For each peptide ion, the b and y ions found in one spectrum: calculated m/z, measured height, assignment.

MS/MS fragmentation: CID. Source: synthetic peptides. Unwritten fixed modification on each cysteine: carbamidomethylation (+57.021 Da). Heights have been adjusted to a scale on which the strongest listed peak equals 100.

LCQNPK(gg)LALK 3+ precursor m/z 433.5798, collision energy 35
(130.60; 4) <y2^2>
(147.11; 11) <y1>
(260.20; 19) <y2>
(274.12; 20) <b2>
(331.23; 29) <y3>
(343.73; 1) <y5^2>
(392.26; 100) <y6^2>
(402.18; 9) <b3>
(444.32; 61) <y4>
(449.28; 7) <y7^2>
(484.75; 5) <b7^2>
(513.31; 18) <y8^2>
(516.22; 49) <b4>
(520.27; 9) <b8^2>
(576.81; 19) <b9^2>
(593.32; 60) <y9^2>
(613.28; 8) <b5>
(686.46; 3) <y5>
(783.51; 5) <y6>
(855.41; 1) <b6>
(1039.54; 1) <b8>

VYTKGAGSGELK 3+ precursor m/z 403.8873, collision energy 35
(260.20; 7) <y2>
(263.14; 8) <b2>
(359.69; 1) <y8^2>
(364.19; 1) <b3>
(382.70; 9) <b8^2>
(389.24; 3) <y3>
(423.74; 2) <y9^2>
(446.26; 3) <y4>
(474.26; 100) <y10^2>
(492.28; 1) <b4>
(532.27; 2) <b11^2>
(533.29; 2) <y5>
(555.79; 37) <y11^2>
(590.31; 1) <y6>
(718.37; 3) <y8>

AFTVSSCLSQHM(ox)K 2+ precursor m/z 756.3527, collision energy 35
(294.15; 14) <y2>
(320.16; 21) <b3>
(419.23; 7) <b4>
(431.21; 21) <y3>
(506.26; 7) <b5>
(547.24; 18) <y9^2>
(559.27; 7) <y4>
(596.78; 32) <y10^2>
(646.30; 43) <y5>
(647.30; 61) <y11^2>
(720.83; 14) <y12^2>
(866.41; 7) <b8>
(919.41; 32) <y7>
(1006.44; 54) <y8>
(1081.50; 11) <b10>
(1093.48; 100) <y9>
(1192.54; 14) <y10>
(1218.56; 36) <b11>
(1293.59; 7) <y11>
(1365.59; 7) <b12>

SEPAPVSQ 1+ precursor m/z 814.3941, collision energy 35
(234.11; 1) <y2>
(430.23; 39) <y4>
(581.29; 9) <b6>
(598.32; 100) <y6>
(668.33; 12) <b7>